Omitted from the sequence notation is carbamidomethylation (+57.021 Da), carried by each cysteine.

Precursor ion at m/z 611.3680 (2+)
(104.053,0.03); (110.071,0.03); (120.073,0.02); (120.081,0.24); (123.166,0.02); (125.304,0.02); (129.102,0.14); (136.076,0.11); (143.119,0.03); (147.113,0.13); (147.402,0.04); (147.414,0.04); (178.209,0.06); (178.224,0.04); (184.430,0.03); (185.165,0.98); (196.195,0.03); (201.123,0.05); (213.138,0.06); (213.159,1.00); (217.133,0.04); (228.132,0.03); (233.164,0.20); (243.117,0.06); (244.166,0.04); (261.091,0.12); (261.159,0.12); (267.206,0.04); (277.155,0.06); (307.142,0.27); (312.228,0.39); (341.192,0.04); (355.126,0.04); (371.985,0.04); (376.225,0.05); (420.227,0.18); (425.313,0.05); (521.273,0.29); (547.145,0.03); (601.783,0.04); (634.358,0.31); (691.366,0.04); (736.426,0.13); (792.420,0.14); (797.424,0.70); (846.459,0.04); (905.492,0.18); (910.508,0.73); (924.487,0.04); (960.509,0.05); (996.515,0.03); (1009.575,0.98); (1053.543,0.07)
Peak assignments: 147.11 = y1, 307.14 = y2, 420.23 = y3, 521.27 = y4, 634.36 = y5, 797.42 = y6, 910.51 = y7, 1009.58 = y8, 213.16 = b2, 312.23 = b3, 425.31 = b4, 129.10 = y1-H2O, 185.17 = a2, 277.16 = internal LY, 376.23 = internal VLY, 136.08 = Imm-Y
Peptide matches:
* VIVLYLTLCK 99%
Chemical formula: C58H100N12O14S
Calculated monoisotopic mass: 1220.7203 Da
Error: +1.0 ppm
Matched intensity: 74%
Cleavages seen: 8 of 9
Residues whose order the peaks leave open: V1-I2

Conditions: Experimental condition: run type: standard; material: synthetic tryptic peptide pool. Which instrument and fragmentation? Orbitrap Fusion ETD and HCD. These are synthetic peptides, not a digest.